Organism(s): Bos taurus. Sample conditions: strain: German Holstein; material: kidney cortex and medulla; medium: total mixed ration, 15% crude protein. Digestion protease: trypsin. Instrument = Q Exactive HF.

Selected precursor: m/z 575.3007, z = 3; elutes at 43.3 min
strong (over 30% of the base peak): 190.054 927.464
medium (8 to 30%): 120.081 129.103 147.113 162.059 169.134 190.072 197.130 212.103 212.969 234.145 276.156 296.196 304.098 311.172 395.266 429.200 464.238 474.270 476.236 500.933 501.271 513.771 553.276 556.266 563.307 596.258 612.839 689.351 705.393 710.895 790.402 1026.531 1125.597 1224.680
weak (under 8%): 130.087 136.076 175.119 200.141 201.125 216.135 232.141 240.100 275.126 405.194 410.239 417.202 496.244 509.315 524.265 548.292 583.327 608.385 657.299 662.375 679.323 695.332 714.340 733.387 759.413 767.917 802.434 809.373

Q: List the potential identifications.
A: [+42.0106]-M[+15.9949]NPVVVVHGGGASNISK [99%]

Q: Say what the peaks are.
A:
* 147.113 = y1
* 234.145 = y2
* 733.387 = y8
* 790.402 = y9
* 927.464 = y10
* 464.238 = y10²⁺
* 1026.531 = y11
* 513.771 = y11²⁺
* 1125.597 = y12
* 563.307 = y12²⁺
* 1224.680 = y13
* 612.839 = y13²⁺
* 662.375 = y14²⁺
* 710.895 = y15²⁺
* 474.270 = y15³⁺
* 767.917 = y16²⁺
* 190.054 = b1
* 304.098 = b2
* 553.276 = b11²⁺
* 129.103 = y1-H2O
* 130.087 = y1-NH3
* 216.135 = y2-H2O
* 759.413 = y16-NH3²⁺
* 240.100 = b2-CH4SO
* 162.059 = a1
* 169.134 = internal PV-CO
* 197.130 = internal PV
* 201.125 = internal IS
* 212.103 = internal NP
* 296.196 = internal PVV
* 311.172 = internal NPV
* 395.266 = internal PVVV
* 410.239 = internal NPVV